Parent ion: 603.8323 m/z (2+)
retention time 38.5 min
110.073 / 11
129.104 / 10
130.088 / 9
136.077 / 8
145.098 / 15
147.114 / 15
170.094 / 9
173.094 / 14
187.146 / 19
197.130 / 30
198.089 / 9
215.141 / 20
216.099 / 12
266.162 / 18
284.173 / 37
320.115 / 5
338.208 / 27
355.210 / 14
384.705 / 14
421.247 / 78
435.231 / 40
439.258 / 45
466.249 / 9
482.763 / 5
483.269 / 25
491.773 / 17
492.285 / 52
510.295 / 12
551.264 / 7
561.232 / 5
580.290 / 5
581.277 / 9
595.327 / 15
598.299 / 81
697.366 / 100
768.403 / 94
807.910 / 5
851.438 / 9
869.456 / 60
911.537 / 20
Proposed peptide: (pyro)-QILTAVDQAHK
Probability: 99%
Modifications: cyclisation to pyroglutamate on the N-terminus | Mass error: +8.0 ppm | Explained intensity: 91% | Source protein: Phosphoinositide 3-kinase regulatory subunit 4 (PIK3R4, Q99570) | Protein positions: 131-141 | Taxon: Homo sapiens | Neutral mass: 1205.650 Da | Residues the ladder does not order: Q1-I2
Marked peaks: 110.073 (Imm-H), 129.104 (y1-H2O), 130.088 (y1-NH3), 145.098 (int(TA-CO)), 147.114 (y1), 173.094 (int(TA)), 187.146 (int(LT-CO)), 197.130 (a2), 215.141 (int(LT)), 266.162 (y2-H2O), 284.173 (y2), 338.208 (b3), 355.210 (y3), 384.705 (y7++), 421.247 (b4-H2O), 435.231 (y8++), 439.258 (b4), 466.249 (y4-NH3), 482.763 (y9-H2O++), 483.269 (y4), 491.773 (y9++), 492.285 (b5-H2O), 510.295 (b5), 580.290 (y5-H2O), 581.277 (y5-NH3), 598.299 (y5), 697.366 (y6), 768.403 (y7), 851.438 (y8-H2O), 869.456 (y8)

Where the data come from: Material from Homo sapiens was analysed. Ions fragmented via HCD.